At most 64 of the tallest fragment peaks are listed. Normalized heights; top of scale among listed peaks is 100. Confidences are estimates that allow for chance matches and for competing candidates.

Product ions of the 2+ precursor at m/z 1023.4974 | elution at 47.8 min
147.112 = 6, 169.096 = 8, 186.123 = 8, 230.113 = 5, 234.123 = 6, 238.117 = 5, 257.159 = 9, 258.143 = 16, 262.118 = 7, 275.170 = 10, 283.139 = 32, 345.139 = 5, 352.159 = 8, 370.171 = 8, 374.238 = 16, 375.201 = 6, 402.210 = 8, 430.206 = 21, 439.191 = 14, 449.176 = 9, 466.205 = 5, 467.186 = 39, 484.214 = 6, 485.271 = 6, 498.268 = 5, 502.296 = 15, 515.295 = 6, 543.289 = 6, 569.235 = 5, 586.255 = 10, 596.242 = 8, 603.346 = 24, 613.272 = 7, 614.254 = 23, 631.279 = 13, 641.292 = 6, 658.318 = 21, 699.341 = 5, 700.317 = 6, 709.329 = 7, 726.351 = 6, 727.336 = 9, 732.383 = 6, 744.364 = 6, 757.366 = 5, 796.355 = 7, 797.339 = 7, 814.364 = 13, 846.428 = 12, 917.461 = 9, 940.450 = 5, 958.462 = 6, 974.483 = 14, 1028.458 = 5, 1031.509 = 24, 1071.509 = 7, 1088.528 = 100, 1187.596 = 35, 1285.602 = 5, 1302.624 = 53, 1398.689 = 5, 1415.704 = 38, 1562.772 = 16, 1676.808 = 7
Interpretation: GGSPANFLDVGGGANETQVQK
Match probability: 99%
Elemental formula: C86H136N26O32
Monoisotopic mass: 2044.9814 Da
Matched intensity: 83%
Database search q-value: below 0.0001
Species: Phaeodactylum tricornutum
Precursor neutral mass: 2044.980 Da
Residues whose order the peaks leave open: G1-A5
Interpreted peaks:
147.112 = 6 (y1), 169.096 = 8 (internal PA), 186.123 = 8 (?), 230.113 = 5 (internal TQ), 234.123 = 6 (internal NF-CO), 238.117 = 5 (?), 257.159 = 9 (y2-H2O), 258.143 = 16 (y2-NH3), 262.118 = 7 (internal NF), 275.170 = 10 (y2), 283.139 = 32 (internal PAN), 345.139 = 5 (internal NET), 352.159 = 8 (b5-H2O), 370.171 = 8 (b5), 374.238 = 16 (y3), 375.201 = 6 (internal NFL), 402.210 = 8 (?), 430.206 = 21 (internal PANF), 439.191 = 14 (?), 449.176 = 9 (?), 466.205 = 5 (b6-H2O), 467.186 = 39 (b6-NH3), 484.214 = 6 (b6), 485.271 = 6 (y4-NH3), 498.268 = 5 (?), 502.296 = 15 (y4), 515.295 = 6 (?), 543.289 = 6 (internal PANFL), 569.235 = 5 (?), 586.255 = 10 (?), 596.242 = 8 (?), 603.346 = 24 (y5), 613.272 = 7 (b7-H2O), 614.254 = 23 (b7-NH3), 631.279 = 13 (b7), 641.292 = 6 (?), 658.318 = 21 (internal PANFLD), 699.341 = 5 (?), 700.317 = 6 (?), 709.329 = 7 (?), 726.351 = 6 (b8-H2O), 727.336 = 9 (b8-NH3), 732.383 = 6 (y6), 744.364 = 6 (b8), 757.366 = 5 (?), 796.355 = 7 (?), 797.339 = 7 (?), 814.364 = 13 (?), 846.428 = 12 (y7), 917.461 = 9 (y8), 940.450 = 5 (b10-H2O), 958.462 = 6 (b10), 974.483 = 14 (y9), 1028.458 = 5 (?), 1031.509 = 24 (y10), 1071.509 = 7 (y11-NH3), 1088.528 = 100 (y11), 1187.596 = 35 (y12), 1285.602 = 5 (y13-NH3), 1302.624 = 53 (y13), 1398.689 = 5 (y14-NH3), 1415.704 = 38 (y14), 1562.772 = 16 (y15), 1676.808 = 7 (y16)

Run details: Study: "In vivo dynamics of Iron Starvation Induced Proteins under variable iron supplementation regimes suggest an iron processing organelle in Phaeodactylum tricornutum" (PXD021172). The sample was taken from Phaeodactylum tricornutum. Experimental condition: material: cells. The proteins were cleaved with trypsin. Acquisition was done on Q Exactive Plus.